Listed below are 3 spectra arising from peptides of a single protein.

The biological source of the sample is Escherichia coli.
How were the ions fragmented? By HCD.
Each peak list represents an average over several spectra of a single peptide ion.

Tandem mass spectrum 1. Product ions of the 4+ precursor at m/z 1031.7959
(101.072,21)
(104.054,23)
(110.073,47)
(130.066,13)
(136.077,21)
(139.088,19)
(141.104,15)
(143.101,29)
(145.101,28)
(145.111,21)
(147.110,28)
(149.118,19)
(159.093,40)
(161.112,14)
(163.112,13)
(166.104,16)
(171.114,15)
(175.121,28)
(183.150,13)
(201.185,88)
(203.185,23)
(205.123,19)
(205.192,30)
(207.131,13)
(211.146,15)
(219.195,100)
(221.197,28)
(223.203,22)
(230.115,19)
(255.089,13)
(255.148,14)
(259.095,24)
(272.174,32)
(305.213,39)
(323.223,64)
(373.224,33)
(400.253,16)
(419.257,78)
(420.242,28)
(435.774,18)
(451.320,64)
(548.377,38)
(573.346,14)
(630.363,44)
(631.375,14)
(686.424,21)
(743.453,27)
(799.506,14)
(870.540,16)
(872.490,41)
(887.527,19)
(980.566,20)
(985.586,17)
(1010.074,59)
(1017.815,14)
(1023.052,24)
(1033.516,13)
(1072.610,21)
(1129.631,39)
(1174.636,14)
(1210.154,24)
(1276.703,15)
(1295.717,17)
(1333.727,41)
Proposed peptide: (itraq8)-NPLGLAAGLDK(itraq8)DGEC(cam)IDALGAMGFGSIEIGTVTPR
Confidence in the match: high
Ion assignments: {"104.054": "immonium M", "175.121": "y1", "255.148": "y2-NH3", "272.174": "y2", "305.213": "cleaved tag", "373.224": "y3", "419.257": "b1", "573.346": "y5", "630.363": "y6", "631.375": "y6 13C", "686.424": "b4", "743.453": "y7", "799.506": "b5", "870.540": "b6", "872.490": "y8", "887.527": "b12^2", "980.566": "b14^2", "985.586": "y9", "1072.610": "y10", "1129.631": "y11", "1174.636": "b17^2", "1210.154": "b18^2", "1276.703": "y12", "1333.727": "y13"}

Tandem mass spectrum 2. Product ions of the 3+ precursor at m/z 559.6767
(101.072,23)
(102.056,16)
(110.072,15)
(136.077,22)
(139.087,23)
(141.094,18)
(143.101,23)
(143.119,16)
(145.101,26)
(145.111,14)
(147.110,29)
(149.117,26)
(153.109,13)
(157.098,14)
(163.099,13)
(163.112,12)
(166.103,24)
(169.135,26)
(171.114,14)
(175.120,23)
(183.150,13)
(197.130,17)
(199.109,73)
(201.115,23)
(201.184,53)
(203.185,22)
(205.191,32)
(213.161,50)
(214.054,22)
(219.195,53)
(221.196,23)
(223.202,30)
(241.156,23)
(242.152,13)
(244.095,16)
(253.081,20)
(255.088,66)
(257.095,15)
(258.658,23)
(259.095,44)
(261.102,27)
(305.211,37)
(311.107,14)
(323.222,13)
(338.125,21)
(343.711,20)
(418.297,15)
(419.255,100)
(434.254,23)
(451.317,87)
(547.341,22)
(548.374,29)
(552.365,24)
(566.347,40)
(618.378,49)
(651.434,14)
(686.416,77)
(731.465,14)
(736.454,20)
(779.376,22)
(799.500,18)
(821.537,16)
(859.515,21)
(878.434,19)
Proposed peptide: (itraq8)-NPLGLAAGLDK(itraq8)
Confidence in the match: high
Ion assignments: {"305.211": "cleaved tag", "419.255": "b1", "451.317": "y1", "566.347": "y2", "686.416": "b4", "736.454": "y4", "799.500": "b5"}

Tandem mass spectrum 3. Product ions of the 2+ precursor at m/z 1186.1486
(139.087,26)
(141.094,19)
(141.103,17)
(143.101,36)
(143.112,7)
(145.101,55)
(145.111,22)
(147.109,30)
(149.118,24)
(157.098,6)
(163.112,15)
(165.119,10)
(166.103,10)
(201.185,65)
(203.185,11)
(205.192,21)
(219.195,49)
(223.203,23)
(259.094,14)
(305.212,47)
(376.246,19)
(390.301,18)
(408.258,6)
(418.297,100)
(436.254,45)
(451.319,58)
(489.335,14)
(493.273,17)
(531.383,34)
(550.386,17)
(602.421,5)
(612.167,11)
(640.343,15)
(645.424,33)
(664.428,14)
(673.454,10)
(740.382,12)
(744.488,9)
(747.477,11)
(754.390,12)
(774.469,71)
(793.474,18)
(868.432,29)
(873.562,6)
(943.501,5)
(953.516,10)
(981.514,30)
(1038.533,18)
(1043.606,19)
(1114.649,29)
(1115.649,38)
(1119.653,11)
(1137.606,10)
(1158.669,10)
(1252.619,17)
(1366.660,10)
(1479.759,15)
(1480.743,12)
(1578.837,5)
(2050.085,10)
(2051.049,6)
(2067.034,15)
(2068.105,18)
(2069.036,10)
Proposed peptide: (itraq8)-MGFNNLGVDNLVENVK(itraq8)
Confidence in the match: high
Ion assignments: {"305.212": "cleaved tag", "408.258": "a1", "436.254": "b1", "451.319": "y1", "493.273": "b2", "550.386": "y2", "640.343": "b3", "664.428": "y3", "754.390": "b4", "793.474": "y4", "868.432": "b5", "953.516": "a6", "981.514": "b6", "1038.533": "b7", "1119.653": "y7", "1137.606": "b8", "1252.619": "b9", "1366.660": "b10", "1479.759": "b11", "1480.743": "b11 13C", "1578.837": "b12"}

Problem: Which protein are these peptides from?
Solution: Dihydroorotate dehydrogenase (quinone) (pyrD, P0A7E1).

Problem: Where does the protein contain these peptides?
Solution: NPLGLAAGLDK (56-66), NPLGLAAGLDKDGECIDALGAMGFGSIEIGTVTPR (56-90), MGFNNLGVDNLVENVK (113-128).

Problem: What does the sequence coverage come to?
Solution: Covered: 51 of 336 residues = 15%.